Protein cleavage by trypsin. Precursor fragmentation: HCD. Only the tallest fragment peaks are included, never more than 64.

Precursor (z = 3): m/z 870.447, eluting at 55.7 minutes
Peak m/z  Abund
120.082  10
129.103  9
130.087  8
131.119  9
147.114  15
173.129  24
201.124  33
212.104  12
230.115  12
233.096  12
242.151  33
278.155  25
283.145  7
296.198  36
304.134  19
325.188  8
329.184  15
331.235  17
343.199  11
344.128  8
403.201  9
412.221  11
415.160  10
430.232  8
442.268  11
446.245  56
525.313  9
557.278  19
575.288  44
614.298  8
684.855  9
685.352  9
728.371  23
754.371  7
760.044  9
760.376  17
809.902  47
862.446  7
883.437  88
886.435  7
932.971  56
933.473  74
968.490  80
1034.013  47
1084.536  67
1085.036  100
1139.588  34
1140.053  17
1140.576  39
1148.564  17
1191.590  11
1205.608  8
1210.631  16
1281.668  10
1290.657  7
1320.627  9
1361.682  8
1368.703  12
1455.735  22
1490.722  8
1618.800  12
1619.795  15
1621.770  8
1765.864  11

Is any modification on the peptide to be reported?
No.

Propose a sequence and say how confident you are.
LSLQTMAVFYSSAAPRPVDEPAMK
Certainty: firm, 99%
Alternative assignments: nothing close

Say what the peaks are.
120.082	F immonium
129.103	y1-18
130.087	y1-17
147.114	y1
173.129	a2
201.124	b2
212.104	QT-18 internal
230.115	QT internal
233.096	TM internal
242.151	LQ internal
278.155	y2
296.198	b3-18
304.134	TMA internal
325.188	LQT-18 internal
329.184	SLQ internal
343.199	LQT internal
403.201	TMAV internal
430.232	SLQT internal
442.268	b4
446.245	y4
557.278	y5-18
575.288	y5
684.855	y13^2
685.352	y13^2 M+1
728.371	y14^2
809.902	y15^2
862.446	b16^2
883.437	y16^2
886.435	y8
932.971	y17^2
933.473	y17^2 M+1
968.490	y18^2
1034.013	y19^2
1084.536	y20^2
1085.036	y20^2 M+1
1139.588	y10
1140.053	y21-17^2
1148.564	y21^2
1210.631	y11
1281.668	y12
1368.703	y13
1455.735	y14
1618.800	y15
1619.795	y15 M+1
1765.864	y16

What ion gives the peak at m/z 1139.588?
The peak at m/z 1139.588 is assigned to y10, which represents the last 10 residues (PRPVDEPAMK), charge 1+.

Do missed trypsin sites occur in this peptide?
Missed cleavages: none.

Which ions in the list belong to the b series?
b2, b4 and b16.